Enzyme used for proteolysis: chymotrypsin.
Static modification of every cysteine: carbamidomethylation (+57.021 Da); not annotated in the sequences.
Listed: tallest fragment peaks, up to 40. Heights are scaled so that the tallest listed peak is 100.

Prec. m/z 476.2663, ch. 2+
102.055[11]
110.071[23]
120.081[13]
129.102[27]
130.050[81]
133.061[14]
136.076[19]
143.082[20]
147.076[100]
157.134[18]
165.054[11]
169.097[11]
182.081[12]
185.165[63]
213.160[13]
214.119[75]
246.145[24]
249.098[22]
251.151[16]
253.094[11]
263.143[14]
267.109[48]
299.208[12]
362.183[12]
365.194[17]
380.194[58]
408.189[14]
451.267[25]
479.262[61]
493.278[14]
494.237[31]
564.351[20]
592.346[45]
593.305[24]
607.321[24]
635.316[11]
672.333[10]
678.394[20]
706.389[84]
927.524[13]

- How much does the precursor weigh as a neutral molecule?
  Using (m/z − 1.00728) × 2, the mass is 950.518 Da.

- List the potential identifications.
  * VIEHINVQ	very strong

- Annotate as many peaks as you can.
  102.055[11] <immonium E>
110.071[23] <immonium H>
120.081[13] <?>
129.102[27] <?>
130.050[81] <y1-NH3>
133.061[14] <?>
136.076[19] <?>
143.082[20] <?>
147.076[100] <y1>
157.134[18] <?>
165.054[11] <?>
169.097[11] <?>
182.081[12] <?>
185.165[63] <a2>
213.160[13] <b2>
214.119[75] <NV internal>
246.145[24] <y2>
249.098[22] <EH-H2O internal>
251.151[16] <HI internal>
253.094[11] <?>
263.143[14] <?>
267.109[48] <EH internal>
299.208[12] <?>
362.183[12] <IEH-H2O internal>
365.194[17] <HIN internal>
380.194[58] <IEH internal>
408.189[14] <?>
451.267[25] <a4>
479.262[61] <b4>
493.278[14] <IEHI internal>
494.237[31] <EHIN internal>
564.351[20] <a5>
592.346[45] <b5>
593.305[24] <y5-NH3>
607.321[24] <?>
635.316[11] <?>
672.333[10] <?>
678.394[20] <a6>
706.389[84] <b6>
927.524[13] <?>

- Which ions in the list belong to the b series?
  b2, b4, b5 and b6.

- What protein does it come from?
  Large ribosomal subunit protein uL22 (rpl-17, Q9BL19), residues 115 to 122.